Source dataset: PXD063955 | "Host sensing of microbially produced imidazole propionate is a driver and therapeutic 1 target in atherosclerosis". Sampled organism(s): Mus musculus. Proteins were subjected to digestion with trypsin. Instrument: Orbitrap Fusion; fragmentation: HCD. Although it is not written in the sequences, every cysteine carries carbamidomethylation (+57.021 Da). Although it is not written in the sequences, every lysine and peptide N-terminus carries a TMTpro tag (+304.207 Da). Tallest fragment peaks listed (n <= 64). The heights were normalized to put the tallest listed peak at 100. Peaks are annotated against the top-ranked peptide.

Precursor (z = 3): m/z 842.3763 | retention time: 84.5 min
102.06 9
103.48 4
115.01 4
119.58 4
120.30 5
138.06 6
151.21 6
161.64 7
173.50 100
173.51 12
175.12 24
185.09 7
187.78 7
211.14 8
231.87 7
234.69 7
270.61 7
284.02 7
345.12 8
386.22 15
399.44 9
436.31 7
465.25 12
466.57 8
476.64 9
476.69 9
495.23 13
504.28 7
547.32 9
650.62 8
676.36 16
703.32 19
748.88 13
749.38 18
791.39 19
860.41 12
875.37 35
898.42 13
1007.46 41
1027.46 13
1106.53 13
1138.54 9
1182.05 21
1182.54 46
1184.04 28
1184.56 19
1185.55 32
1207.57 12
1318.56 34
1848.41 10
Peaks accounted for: 102.06 = E immonium; 175.12 = y1; 345.12 = int. PSC; 386.22 = y3; 547.32 = b2; 676.36 = b3; 703.32 = y6; 791.39 = b4; 860.41 = b5-H2O; 875.37 = y8; 1007.46 = b6; 1106.53 = b7; 1207.57 = b8; 1318.56 = y12
Putative IDs:
#1 NQEDSEVTPSCVGDMADNPR (very strong)
Modifications: only the fixed ones; Formula: C94[13C]7H162N28[15N]2O41S2; Calculated mass: 2524.1131 Da; Error: -2.4 ppm; Explained intensity: 35%; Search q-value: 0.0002; Observed mass: 2524.107 Da